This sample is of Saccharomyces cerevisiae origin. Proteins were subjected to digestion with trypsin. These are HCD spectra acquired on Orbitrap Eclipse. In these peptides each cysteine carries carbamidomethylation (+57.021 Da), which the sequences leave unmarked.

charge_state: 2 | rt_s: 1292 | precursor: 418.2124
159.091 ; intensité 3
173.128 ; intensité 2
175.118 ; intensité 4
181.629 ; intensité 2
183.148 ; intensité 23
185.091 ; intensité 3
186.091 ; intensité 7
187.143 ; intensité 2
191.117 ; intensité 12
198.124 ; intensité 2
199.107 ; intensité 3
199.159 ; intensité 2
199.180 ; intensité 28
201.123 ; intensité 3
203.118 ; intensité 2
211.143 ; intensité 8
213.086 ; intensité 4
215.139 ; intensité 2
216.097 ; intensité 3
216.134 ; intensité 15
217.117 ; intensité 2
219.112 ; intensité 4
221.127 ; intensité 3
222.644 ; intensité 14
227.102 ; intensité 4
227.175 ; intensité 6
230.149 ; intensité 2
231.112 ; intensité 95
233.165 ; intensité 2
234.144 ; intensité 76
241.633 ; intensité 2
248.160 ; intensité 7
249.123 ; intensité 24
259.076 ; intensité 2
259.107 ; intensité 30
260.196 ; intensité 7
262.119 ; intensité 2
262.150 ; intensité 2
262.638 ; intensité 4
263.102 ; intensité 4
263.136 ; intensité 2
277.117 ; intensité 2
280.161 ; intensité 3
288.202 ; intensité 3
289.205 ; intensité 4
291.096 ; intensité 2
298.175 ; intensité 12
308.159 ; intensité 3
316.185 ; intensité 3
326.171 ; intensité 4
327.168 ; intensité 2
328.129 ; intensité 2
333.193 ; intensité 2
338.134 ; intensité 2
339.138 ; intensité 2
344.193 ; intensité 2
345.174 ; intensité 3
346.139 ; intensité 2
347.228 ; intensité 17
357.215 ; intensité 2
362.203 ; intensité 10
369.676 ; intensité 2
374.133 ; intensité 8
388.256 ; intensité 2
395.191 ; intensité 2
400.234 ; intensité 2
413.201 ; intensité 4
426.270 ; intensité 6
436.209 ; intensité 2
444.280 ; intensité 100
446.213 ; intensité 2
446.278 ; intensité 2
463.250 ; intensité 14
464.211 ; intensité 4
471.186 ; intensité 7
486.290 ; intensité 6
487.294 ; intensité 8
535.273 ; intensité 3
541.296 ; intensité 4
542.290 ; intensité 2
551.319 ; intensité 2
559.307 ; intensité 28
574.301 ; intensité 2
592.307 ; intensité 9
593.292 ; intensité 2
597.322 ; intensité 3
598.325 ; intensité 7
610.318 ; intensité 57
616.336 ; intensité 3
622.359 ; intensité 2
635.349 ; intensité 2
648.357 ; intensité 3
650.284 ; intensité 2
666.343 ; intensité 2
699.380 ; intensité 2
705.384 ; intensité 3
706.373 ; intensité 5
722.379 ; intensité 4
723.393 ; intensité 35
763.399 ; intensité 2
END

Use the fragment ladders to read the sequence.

The precursor at m/z 418.2124 with charge 2+ has a neutral mass of 834.410 Da.

y ions read from the C-terminal end; the starting point is water plus a proton (19.018):
y2 234.144: +215.126 = a gap consistent with K + S
y3 347.228: +113.084 = L/I
y4 444.280: +97.052 = P
y5 559.307: +115.027 = D
y6 706.373: +147.066 = F
Mass difference, last y ion to MH+: 129.04 = E

Putting the steps together: EFDPL{215.126}. This is not a full sequence. Each L may be isoleucine.

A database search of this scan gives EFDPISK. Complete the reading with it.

The gap of 215.126 is SK, calculated 215.127.
Peptide mass: 834.412 Da (calculated).

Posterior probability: 95%
Explained peaks: 444.280 y4 | 234.144 y2 | 259.107 b2-H2O | 559.307 y5 | 249.123 a2 | 183.148 int PI-CO | 347.228 y3 | 216.134 y2-H2O | 222.644 y4²⁺ | 298.175 int PIS | 374.133 b3-H2O | 211.143 int PI | 471.186 b4-H2O | 426.270 y4-H2O | 706.373 y6 | 263.102 int FD | 541.296 y5-H2O | 326.171 int DPI | 213.086 int DP | 413.201 int DPIS | 185.091 int DP-CO | 345.174 y6-NH3²⁺ | 280.161 y5²⁺ | 201.123 int IS | 173.128 int IS-CO | 277.117 b2 | 217.117 y2-NH3